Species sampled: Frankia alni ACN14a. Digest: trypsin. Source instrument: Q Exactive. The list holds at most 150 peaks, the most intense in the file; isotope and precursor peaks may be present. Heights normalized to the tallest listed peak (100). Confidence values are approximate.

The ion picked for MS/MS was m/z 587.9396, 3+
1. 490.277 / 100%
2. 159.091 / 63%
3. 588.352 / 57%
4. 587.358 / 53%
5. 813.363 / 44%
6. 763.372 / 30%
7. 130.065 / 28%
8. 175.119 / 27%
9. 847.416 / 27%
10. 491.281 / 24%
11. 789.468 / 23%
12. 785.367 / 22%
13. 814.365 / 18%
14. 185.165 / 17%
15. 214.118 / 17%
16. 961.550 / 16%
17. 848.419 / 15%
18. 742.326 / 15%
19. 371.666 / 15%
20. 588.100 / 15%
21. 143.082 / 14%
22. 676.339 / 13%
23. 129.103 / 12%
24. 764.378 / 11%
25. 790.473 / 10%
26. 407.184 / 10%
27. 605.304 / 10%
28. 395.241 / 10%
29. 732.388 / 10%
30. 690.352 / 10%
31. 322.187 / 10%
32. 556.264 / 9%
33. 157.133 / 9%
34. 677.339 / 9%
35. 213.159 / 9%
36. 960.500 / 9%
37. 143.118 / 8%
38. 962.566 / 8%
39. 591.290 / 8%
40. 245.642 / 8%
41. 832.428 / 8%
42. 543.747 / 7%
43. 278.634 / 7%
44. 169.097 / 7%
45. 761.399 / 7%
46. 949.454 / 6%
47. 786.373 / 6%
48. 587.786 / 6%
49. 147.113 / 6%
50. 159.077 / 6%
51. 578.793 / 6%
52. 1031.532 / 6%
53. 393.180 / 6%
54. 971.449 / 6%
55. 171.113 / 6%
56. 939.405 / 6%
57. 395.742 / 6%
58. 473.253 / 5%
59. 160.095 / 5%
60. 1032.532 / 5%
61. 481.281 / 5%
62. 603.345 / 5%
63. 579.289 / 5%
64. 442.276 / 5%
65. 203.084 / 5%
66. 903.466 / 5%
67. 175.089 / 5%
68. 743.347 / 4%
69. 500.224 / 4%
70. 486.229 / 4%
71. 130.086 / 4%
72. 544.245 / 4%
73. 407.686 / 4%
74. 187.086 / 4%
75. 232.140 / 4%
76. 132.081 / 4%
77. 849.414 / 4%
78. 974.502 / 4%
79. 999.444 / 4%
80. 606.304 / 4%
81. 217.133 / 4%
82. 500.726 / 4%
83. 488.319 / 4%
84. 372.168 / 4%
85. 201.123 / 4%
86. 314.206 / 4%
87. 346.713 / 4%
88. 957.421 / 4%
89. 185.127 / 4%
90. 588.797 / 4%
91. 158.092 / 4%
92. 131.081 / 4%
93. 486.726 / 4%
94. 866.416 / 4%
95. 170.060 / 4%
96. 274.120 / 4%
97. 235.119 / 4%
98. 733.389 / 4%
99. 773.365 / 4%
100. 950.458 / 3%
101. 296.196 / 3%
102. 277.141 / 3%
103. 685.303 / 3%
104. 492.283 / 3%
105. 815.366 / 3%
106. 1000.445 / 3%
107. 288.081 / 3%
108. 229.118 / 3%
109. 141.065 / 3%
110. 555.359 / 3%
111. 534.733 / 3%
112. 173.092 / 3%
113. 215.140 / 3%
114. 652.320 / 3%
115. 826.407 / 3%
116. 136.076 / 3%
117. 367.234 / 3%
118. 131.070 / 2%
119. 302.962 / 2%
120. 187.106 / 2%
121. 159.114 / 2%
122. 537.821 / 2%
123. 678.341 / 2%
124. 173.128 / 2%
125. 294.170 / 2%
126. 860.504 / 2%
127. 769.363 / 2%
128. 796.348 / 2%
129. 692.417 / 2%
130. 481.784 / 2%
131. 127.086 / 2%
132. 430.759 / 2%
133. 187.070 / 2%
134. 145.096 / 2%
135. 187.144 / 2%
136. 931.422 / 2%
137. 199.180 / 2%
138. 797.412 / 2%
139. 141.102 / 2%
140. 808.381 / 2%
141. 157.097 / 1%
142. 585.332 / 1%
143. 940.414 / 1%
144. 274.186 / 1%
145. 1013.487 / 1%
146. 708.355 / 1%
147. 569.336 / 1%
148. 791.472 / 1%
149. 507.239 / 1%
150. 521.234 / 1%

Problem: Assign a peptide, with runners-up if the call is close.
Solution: HRFDEGAWSADPAFR
Confidence: firm
Other possibilities: none close

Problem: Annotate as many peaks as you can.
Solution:
- SA-CO internal, 131.08
- SA-H2O internal, 141.07
- PA-CO internal, 141.10
- y1-NH3, 158.09
- SA internal, 159.08
- imm(W), 159.09
- imm(W) M+1, 160.10
- PA internal, 169.10
- y1, 175.12
- EG internal, 187.07
- y4²⁺, 245.64
- b2-NH3, 277.14
- b4²⁺, 278.63
- b2, 294.17
- y2, 322.19
- b6²⁺, 371.67
- b6²⁺ M+1, 372.17
- b7²⁺, 407.18
- b7²⁺ M+1, 407.69
- y4-NH3, 473.25
- y4, 490.28
- y4 M+1, 491.28
- y4 M+2, 492.28
- b8²⁺, 500.22
- b8²⁺ M+1, 500.73
- b9-H2O²⁺, 534.73
- b4, 556.26
- y5, 605.30
- y5 M+1, 606.30
- y6, 676.34
- y6 M+1, 677.34
- y6 M+2, 678.34
- b5, 685.30
- b6, 742.33
- y7, 763.37
- y7 M+1, 764.38
- a7, 785.37
- a7 M+1, 786.37
- b7, 813.36
- b7 M+1, 814.37
- b7 M+2, 815.37
- y8, 949.45
- y8 M+1, 950.46
- a8, 971.45
- b8, 999.44
- b8 M+1, 1000.45
Probable co-eluting peptide: AMAAAAVGPDFR (2+, m/z 588.79): b2 203.08, b3 274.12, y5 591.29, y6 690.35, y8 832.43, y9 903.47, y10 974.50